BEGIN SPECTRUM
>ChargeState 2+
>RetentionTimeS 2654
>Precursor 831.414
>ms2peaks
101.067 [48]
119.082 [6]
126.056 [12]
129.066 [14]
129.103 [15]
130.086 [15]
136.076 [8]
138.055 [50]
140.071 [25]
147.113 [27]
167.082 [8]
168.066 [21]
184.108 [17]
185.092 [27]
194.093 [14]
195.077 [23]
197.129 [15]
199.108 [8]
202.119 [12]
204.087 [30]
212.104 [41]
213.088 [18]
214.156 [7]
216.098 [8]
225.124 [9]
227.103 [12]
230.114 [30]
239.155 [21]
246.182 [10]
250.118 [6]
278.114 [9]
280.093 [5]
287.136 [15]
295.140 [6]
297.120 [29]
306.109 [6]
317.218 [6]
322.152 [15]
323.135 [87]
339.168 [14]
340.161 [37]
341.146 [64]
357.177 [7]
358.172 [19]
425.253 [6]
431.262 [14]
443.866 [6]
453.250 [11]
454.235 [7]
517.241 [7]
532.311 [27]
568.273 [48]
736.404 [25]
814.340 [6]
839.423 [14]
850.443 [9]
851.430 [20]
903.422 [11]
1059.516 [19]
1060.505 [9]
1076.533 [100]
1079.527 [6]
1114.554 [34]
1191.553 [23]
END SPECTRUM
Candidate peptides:
1. QTQLDPENGFTNAVK 0.99
PTMs: none
Molecular formula: C71H112N20O26
Theoretical neutral mass: 1660.8057 Da
Matched intensity: 47%
Cleavages seen: 10 of 14
Residues whose order the peaks leave open: Q1-T2, L4-D5, P6-E7, G9-F10
Fragment matches: 129.103 [y1-18], 130.086 [y1-17], 147.113 [y1], 199.108 [int. PE-28], 202.119 [a2], 212.104 [b2-18], 213.088 [b2-17], 216.098 [int. TN], 227.103 [int. PE], 230.114 [b2], 246.182 [y2], 287.136 [int. TNA], 317.218 [y3], 340.161 [b3-18], 341.146 [b3-17], 357.177 [int. QLD], 358.172 [b3], 431.262 [y4], 453.250 [b4-18], 454.235 [b4-17], 532.311 [y5], 568.273 [b5-18], 736.404 [y7], 850.443 [y8], 1059.516 [y10-17], 1076.533 [y10]

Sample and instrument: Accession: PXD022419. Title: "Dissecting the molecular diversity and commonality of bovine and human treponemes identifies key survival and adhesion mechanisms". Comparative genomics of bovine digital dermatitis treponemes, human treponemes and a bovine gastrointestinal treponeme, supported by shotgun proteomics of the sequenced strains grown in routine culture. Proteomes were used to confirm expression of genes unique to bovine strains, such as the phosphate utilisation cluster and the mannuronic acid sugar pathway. Conditions of this sample: material: cell pellet. The proteins underwent trypsin digestion. The data come from Q Exactive.